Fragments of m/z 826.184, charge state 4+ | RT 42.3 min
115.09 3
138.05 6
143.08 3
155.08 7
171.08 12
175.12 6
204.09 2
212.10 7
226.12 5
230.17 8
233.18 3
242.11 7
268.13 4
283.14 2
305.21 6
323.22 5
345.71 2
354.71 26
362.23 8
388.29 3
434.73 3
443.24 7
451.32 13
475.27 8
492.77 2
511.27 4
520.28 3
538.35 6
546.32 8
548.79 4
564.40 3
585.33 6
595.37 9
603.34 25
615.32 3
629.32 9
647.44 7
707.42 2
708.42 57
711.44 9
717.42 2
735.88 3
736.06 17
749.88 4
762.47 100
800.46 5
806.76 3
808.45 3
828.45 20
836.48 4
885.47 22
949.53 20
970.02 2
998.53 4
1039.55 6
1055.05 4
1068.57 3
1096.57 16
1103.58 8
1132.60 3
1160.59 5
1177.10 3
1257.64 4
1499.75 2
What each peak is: 451.32 y1+ +K[+304.2071], 538.35 y2+ +S, 595.37 y3+ +G, 708.42 y4+ +P[+15.9949], 354.71 y4++, 836.48 y6+ +GA, 949.53 y7+ +P[+15.9949], 475.27 y7++, 970.02 y14++, 998.53 y15++ +G, 1055.05 y16++ +P[+15.9949], 1103.58 y17++ +P, 736.06 y17+++, 1160.59 y19++ +GG, 735.88 y26++++, 362.23 b1+ +[+304.2071]-G, 546.32 b3+ +PS, 603.34 b4+ +G, 828.45 b6+ +PQ, 885.47 b7+ +G, 1039.55 b9+ +PG, 1096.57 b10+ +G, 1177.10 b20++, 345.71 y4-H2O++, 585.33 b4-H2O+, 800.46 a6+, 1068.57 a10+, 143.08 int P[+15.9949]G-CO, 155.08 int GP, 171.08 int P[+15.9949]G, 212.10 int GPG, 226.12 int PQ, 242.11 int PSG, 268.13 int GPP[+15.9949], 283.14 int GPQ, 717.42 int P[+15.9949]K[+304.2071]GN, 305.21 whole tag
First choice: [+304.2071]-GPSGPQGPGGPP[+15.9949]GP[+15.9949]K[+304.2071]GNSGEP[+15.9949]GAP[+15.9949]GSK[+304.2071]
P(correct): 75%

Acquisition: Organism of origin: Homo sapiens. Proteins were subjected to digestion with trypsin. The fragmentation method was HCD, and the measurements were made on Orbitrap Exploris 480.